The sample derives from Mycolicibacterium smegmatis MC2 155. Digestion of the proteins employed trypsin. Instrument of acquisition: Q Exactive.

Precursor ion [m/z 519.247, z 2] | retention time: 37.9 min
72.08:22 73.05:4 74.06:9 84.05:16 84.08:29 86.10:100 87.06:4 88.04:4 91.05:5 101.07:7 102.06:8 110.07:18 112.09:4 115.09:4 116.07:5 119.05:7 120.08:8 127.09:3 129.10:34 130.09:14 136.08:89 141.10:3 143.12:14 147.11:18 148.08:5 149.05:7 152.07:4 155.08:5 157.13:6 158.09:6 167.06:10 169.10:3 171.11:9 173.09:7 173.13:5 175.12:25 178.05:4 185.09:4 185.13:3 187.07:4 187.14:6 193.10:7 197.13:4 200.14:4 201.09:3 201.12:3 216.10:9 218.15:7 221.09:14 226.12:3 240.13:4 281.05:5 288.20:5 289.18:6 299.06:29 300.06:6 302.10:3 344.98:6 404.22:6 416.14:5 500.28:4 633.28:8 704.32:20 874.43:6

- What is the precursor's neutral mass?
  1036.479 Da, the result of (m/z minus 1.00728) times 2.

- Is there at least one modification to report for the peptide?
  Modifications to report: none.

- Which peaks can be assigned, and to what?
  147.11 (y1); 218.15 (y2); 289.18 (y3); 404.22 (y4); 633.28 (y6); 704.32 (y7); 874.43 (y9); 221.09 (b2); 129.10 (y1-H2O); 130.09 (y1-NH3); 200.14 (y2-H2O); 201.12 (y2-NH3); 193.10 (a2); 143.12 (int(GI-CO)); 157.13 (int(IA-CO)); 171.11 (int(GI)); 185.13 (int(IA)); 187.07 (int(DA)); 302.10 (int(DDA)); 416.14 (int(ANDD)); 84.08 (imm. K-NH3); 86.10 (imm. L/I); 87.06 (imm. N); 88.04 (imm. D); 136.08 (imm. Y)

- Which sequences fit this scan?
  YGIANDDAAK
Certainty: confident
Other possibilities: nothing close